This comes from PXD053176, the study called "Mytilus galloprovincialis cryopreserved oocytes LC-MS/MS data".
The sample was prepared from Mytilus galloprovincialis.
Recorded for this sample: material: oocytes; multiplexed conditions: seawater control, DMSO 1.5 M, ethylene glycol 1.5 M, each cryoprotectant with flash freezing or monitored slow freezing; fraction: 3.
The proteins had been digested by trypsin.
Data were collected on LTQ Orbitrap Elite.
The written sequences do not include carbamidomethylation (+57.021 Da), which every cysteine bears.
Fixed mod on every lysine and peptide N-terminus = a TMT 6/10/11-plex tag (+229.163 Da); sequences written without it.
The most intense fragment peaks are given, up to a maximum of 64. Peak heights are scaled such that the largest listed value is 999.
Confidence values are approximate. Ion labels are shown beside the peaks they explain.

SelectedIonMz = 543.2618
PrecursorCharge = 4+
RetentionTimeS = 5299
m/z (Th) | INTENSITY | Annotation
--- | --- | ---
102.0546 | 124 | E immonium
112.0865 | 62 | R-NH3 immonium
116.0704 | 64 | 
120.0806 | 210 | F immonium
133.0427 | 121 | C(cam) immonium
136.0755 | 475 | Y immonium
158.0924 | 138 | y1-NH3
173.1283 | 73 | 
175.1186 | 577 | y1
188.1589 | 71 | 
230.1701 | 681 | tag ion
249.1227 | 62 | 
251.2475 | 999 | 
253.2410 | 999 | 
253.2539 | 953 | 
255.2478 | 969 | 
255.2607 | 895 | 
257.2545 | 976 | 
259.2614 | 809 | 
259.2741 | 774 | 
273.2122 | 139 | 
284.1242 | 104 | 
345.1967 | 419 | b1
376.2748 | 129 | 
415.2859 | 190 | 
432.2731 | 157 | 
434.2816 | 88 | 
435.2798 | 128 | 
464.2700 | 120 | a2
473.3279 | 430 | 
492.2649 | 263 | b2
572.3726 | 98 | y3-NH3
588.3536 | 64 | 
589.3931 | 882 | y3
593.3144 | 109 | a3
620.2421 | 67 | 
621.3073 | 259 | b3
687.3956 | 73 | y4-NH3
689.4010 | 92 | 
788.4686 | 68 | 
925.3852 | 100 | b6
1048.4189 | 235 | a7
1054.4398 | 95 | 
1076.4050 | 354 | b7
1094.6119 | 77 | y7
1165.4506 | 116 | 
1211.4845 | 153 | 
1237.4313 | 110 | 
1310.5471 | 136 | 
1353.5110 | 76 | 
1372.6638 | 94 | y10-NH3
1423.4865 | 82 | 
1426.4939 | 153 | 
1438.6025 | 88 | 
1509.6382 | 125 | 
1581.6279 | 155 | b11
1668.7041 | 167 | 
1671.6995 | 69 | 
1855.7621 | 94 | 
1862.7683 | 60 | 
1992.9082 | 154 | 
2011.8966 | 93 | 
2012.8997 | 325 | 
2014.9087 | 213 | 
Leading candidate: DFECSGEYVQDGKR plus a sodium ion in place of a proton (+21.982 Da), site not determined [90%]
Neutral mass: 2169.018 Da